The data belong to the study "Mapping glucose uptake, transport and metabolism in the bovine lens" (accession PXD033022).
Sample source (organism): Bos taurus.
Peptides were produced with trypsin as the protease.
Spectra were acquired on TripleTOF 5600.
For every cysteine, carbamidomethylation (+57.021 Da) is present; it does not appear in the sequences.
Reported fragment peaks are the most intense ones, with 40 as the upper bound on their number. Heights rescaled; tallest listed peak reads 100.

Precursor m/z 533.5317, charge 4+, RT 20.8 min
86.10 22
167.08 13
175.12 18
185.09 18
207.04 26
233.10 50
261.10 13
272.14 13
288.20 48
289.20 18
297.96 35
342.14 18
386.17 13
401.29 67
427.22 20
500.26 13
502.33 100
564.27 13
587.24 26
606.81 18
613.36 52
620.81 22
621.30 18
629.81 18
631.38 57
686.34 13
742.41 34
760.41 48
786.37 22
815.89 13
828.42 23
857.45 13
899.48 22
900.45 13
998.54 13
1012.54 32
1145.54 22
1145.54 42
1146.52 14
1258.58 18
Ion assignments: 502.33 is y4, 401.29 is y3, 631.38 is y5, 613.36 is y5-H2O, 233.10 is a2, 760.41 is y6, 288.20 is y2, 742.41 is y6-H2O, 86.10 is immonium L/I, 620.81 is b11-H2O(2+), 1145.54 is b10, 629.81 is b11(2+), 175.12 is y1, 621.30 is b11-NH3(2+), 564.27 is b10-H2O(2+), 686.34 is b12(2+)
Best hit: EMVAKDRADEILEETLLR
Match probability: 90%
Modifications: none; Calculated monoisotopic mass: 2130.0991 Da; Share of listed intensity explained: 56%; Backbone bonds with an ion: 8 of 17; Protein: Filensin (BFSP1, Q06002); Taxon: Bos taurus; Residues the ladder does not order: E1-E10